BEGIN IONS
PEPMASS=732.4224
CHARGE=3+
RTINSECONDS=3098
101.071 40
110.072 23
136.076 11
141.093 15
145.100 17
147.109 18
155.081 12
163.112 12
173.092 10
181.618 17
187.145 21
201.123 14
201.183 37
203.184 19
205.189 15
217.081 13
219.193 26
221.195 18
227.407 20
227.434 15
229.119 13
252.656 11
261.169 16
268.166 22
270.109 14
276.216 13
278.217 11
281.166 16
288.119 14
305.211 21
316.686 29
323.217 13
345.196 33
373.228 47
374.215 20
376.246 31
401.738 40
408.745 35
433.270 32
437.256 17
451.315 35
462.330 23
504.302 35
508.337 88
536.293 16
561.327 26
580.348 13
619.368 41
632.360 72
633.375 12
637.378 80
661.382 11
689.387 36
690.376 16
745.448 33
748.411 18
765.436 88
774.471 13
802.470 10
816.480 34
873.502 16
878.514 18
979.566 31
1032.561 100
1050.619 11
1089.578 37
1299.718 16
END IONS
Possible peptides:
  (itraq8)-AQQLATDLATLQE(cam)K(itraq8), probability 90%
Elemental formula: C81[13C]14H163N25[15N]2O31 | Calculated monoisotopic mass: 2194.2419 Da | Precursor error: +1.6 ppm | Intensity explained: 43% | Bond coverage: 12 of 13
Fragment assignments:
  101.071 immonium Q
  288.119 int. ATD
  305.211 whole tag
  374.215 y3-H2O²⁺
  376.246 b1
  451.315 y1
  504.302 b2
  619.368 y2-H2O
  632.360 b3
  637.378 y2
  690.376 y9²⁺
  745.448 b4
  748.411 y3-NH3
  765.436 y3
  816.480 b5
  878.514 y4
  979.566 y5
  1032.561 b7
  1050.619 y6
  1299.718 b10-H2O

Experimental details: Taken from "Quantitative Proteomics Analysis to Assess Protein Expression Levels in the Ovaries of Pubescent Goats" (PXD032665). The sample was prepared from Capra hircus. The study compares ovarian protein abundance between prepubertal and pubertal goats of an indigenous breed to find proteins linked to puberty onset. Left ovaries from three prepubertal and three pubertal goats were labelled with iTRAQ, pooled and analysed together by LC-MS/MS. The sample: strain: Anhui white goat; material: ovary; itraq mix: prepubertal and pubertal ovaries. Proteolysis: trypsin. The spectra were recorded on Q Exactive HF.